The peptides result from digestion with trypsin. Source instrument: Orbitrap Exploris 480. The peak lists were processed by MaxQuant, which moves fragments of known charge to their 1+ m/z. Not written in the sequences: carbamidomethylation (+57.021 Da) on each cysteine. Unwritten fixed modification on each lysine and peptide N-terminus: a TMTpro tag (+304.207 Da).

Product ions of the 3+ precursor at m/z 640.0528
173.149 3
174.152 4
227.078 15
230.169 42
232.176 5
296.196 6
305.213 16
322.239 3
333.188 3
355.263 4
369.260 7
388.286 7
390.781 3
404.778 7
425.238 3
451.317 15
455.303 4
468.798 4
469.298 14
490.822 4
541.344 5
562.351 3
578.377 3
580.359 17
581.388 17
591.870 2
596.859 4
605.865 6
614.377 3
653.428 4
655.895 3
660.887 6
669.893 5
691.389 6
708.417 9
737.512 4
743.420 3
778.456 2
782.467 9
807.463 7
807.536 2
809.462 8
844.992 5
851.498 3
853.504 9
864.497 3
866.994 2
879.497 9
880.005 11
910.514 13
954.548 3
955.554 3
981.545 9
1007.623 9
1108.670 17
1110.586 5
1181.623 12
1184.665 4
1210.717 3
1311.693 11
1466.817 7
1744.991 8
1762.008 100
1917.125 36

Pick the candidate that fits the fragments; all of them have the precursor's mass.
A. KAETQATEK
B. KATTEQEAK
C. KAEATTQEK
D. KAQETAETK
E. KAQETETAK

C, sequence KAEATTQEK. Looking at matched b and y ions, we get 10 for A, 7 for B, 15 for C, 7 for D and 7 for E.

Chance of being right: 0.99
Identified fragments: y2 at 580.359; whole tag at 305.213; y1 at 451.317; b3++ at 469.298; y5 at 910.514; y8 at 1181.623; y6 at 981.545; y3 at 708.417; y4 at 809.462; b2++ at 404.778; b1++ at 369.260; b6++ at 605.865; b7-H2O++ at 660.887; y3-NH3 at 691.389; b7++ at 669.893; y7 at 1110.586; b6-H2O++ at 596.859; b1 at 737.512; y2-H2O at 562.351; b6 at 1210.717